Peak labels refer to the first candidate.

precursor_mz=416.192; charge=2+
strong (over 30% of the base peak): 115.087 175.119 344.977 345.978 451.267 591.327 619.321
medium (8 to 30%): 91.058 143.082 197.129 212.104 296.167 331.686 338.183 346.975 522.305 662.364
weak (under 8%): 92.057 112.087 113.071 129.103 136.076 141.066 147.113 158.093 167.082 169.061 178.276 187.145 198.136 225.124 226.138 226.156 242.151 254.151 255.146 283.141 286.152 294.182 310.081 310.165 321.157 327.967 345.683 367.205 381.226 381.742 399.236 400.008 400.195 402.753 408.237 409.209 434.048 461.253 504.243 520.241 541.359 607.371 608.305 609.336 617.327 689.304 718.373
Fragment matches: 112.087 [imm(R-NH3)], 136.076 [imm(Y)], 141.066 [b2-H3PO4], 158.093 [y1-NH3], 175.119 [y1], 212.104 [b3-H3PO4], 283.141 [b4-H3PO4], 310.081 [b3], 321.157 [y2-NH3], 331.686 [y6-H3PO4(2+)], 338.183 [y2], 367.205 [parent-H3PO4(2+)], 451.267 [y3], 522.305 [y4], 662.364 [y6-H3PO4]
Peptide: AS[Phospho]AALYR
Reliability: medium, 65%
Other contenders: AAS[Phospho]ALYR [very low, 35%]
Two adjacent residues could be the other way round.

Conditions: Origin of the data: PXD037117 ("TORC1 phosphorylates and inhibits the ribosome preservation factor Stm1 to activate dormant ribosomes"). Species listed for the study: Saccharomyces cerevisiae and Homo sapiens. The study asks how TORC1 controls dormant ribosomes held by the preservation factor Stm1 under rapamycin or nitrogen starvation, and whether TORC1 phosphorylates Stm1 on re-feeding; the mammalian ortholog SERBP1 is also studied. The experiment used Orbitrap Fusion Lumos as its mass spectrometer.